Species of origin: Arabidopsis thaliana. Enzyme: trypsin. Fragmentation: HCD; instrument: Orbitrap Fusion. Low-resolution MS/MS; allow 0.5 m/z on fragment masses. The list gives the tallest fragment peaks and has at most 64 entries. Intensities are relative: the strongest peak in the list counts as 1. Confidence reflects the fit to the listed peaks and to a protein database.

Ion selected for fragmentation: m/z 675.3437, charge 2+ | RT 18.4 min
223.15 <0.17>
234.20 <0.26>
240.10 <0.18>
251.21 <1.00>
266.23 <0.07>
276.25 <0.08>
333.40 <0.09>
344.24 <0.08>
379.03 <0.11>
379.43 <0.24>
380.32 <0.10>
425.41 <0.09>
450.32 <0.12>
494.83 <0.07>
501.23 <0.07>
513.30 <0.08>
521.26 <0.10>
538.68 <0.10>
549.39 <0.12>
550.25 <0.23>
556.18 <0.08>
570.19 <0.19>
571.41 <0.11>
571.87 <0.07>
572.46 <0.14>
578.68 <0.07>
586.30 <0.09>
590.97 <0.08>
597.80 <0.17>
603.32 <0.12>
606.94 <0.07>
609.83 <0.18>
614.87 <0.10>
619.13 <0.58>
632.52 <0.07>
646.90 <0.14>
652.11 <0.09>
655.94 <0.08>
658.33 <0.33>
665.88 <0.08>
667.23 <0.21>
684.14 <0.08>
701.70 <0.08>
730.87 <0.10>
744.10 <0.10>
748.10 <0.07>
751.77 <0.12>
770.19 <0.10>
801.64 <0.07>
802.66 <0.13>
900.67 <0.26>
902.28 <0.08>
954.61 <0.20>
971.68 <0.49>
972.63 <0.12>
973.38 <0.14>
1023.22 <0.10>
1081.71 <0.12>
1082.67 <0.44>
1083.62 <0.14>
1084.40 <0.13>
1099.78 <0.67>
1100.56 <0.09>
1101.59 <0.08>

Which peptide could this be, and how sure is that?
1. LHQAVTEHTGEK: 0.99

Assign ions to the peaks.
276.25 → y2
333.40 → y3
801.64 → y7
900.67 → y8
971.68 → y9
1099.78 → y10
619.13 → y11 2+
251.21 → b2
379.43 → b3
450.32 → b4
549.39 → b5
954.61 → y9-NH3
1081.71 → y10-H2O
1082.67 → y10-NH3
632.52 → b6-H2O
223.15 → a2
972.63 → y9 iso1
1083.62 → y10-NH3 iso1

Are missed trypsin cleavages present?
None.